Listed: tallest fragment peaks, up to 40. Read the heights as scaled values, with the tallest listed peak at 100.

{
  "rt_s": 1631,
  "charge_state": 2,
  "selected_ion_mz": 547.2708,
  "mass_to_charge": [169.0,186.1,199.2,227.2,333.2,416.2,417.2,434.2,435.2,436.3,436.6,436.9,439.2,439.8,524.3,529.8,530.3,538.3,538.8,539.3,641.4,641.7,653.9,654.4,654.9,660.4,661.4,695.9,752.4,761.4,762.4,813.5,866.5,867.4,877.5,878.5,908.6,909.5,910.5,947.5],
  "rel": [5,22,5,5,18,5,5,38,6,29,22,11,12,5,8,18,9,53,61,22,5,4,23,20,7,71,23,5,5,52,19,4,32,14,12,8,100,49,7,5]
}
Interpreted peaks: y6 = 660.4, y7 = 761.4, y8 = 908.6, b2 = 186.1, b3 = 333.2, b4 = 434.2, b9 = 947.5, b2-NH3 = 169.0, b4-H2O = 416.2, precursor-H2O 2+ = 538.3, b4 isotope = 435.2, y6 isotope = 661.4, y7 isotope = 762.4, y8 isotope = 909.5
Sequence: GQFTPGDLMK
Chance of being right: 0.90
Calculated monoisotopic mass: 1092.5274 Da
Explained intensity: 57%
Bonds covered: 4 of 9
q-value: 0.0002
Source protein: OsmC family protein (Blon_2143, B7GUQ8)
Protein positions: 32-41
Protein's organism: Bifidobacterium longum

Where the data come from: Organisms in this study: Bifidobacterium longum subsp. infantis and Bifidobacterium longum subsp. infantis ATCC 15697 = JCM 1222 = DSM 20088. Sample conditions: strain: ATCC 15697 (UMA 272); material: cells; medium: modified MRS with L-cysteine 0.03% only; time: mid-exponential phase. Proteins were digested with trypsin. Instrument for these spectra: Orbitrap Fusion. Fragment m/z values are accurate only to about 0.5.